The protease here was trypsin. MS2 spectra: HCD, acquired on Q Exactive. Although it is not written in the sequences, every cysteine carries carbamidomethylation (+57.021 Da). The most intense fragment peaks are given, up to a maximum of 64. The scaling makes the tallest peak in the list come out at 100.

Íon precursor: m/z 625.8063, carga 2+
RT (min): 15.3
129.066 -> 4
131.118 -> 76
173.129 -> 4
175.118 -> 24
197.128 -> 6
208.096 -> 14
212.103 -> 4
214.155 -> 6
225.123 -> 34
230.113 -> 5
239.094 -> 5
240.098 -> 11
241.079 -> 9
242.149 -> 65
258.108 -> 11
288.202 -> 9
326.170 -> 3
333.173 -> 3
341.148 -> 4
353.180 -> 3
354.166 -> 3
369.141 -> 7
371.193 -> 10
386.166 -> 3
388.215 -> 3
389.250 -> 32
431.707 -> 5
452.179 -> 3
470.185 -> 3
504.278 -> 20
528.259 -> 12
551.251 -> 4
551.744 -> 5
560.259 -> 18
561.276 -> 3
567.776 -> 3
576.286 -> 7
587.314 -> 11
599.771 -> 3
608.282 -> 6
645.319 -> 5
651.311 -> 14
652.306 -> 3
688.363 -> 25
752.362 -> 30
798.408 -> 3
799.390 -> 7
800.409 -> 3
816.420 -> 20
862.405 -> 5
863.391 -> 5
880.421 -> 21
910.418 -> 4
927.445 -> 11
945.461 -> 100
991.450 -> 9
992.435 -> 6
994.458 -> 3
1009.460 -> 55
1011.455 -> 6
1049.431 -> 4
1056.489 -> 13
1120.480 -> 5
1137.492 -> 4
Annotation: 175.118 [y1+] | 212.103 [QT-H2O internal] | 214.155 [a2+] | 225.123 [b2-NH3+] | 230.113 [QT internal] | 240.098 [QE-H2O internal] | 242.149 [b2+] | 258.108 [QE internal] | 288.202 [y2+] | 353.180 [b3-H2O+] | 354.166 [b3-NH3+] | 371.193 [b3+] | 386.166 [QEQ internal] | 389.250 [y3+] | 431.707 [y7-H2O++] | 504.278 [y4+] | 560.259 [y9-H2O++] | 587.314 [y5-CH4SO+] | 651.311 [y5+] | 688.363 [y6-CH4SO+] | 752.362 [y6+] | 816.420 [y7-CH4SO+] | 862.405 [y7-H2O+] | 863.391 [y7-NH3+] | 880.421 [y7+] | 945.461 [y8-CH4SO+] | 991.450 [y8-H2O+] | 992.435 [y8-NH3+] | 1009.460 [y8+]
Interpretation: LQEQTM(ox)DTLR
Probability correct: 0.99
Close rivals: none in contention
Modified residues: oxidation on M6
Calculated mass: 1249.5973 Da
Error: +0.6 ppm
Share of listed intensity explained: 69%
Cleavages seen: 8 of 9
Residues whose order the peaks leave open: L1-Q2